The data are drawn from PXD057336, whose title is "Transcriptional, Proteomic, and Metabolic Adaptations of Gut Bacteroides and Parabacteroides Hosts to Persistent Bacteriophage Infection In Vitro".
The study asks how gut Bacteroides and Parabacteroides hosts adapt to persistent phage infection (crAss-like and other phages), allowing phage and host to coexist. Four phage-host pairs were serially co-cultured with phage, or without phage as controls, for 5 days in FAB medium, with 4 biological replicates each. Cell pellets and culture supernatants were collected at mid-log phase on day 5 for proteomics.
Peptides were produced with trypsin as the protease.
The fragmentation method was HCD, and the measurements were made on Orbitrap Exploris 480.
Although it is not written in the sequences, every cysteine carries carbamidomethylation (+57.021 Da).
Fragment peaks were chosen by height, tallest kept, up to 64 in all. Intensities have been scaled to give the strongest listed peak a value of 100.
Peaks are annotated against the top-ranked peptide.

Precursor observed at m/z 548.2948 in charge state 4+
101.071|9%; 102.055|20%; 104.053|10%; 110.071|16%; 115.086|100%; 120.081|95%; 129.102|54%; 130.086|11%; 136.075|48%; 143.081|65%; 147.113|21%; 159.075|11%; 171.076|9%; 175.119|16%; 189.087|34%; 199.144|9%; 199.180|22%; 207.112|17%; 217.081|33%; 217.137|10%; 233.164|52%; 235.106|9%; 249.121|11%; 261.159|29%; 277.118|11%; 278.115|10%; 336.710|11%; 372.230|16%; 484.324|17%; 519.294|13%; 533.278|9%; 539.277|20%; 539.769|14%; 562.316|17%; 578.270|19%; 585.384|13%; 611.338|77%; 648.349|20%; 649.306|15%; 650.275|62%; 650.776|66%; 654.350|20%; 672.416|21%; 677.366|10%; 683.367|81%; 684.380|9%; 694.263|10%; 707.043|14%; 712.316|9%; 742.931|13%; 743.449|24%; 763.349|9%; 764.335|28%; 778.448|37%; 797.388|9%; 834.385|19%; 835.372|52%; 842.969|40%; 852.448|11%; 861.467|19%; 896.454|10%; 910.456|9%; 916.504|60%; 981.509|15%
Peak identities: y(1) (147.11), y(5) (585.38), y(6) (672.42), y(6)++ (336.71), y(7) (743.45), y(7)++ (372.23), y(13)++ (742.93), y(14)++ (778.45), y(15)++ (842.97), y(15)+++ (562.32), y(16)++ (916.50), y(16)+++ (611.34), y(17)+++ (654.35), y(18)+++ (683.37), y(19)+++ (707.04), b(2) (143.08), y(1)-H2O (129.10), y(1)-NH3 (130.09), a(2) (115.09), AS internal (159.08), SE-CO internal (189.09), SE internal (217.08), EF-CO internal (249.12), EF internal (277.12), E immonium (102.06), F immonium (120.08)
Interpretation: AASEFEALRLETEASGKRPK
Reliability: 99%
Mods: none
Molecular formula: C94H156N28O32
Precursor error: +2.8 ppm
Intensity explained: 55%
Cleavages seen: 11 of 19
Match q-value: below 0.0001
Stretches of unproven order: L8-E13, G16-P19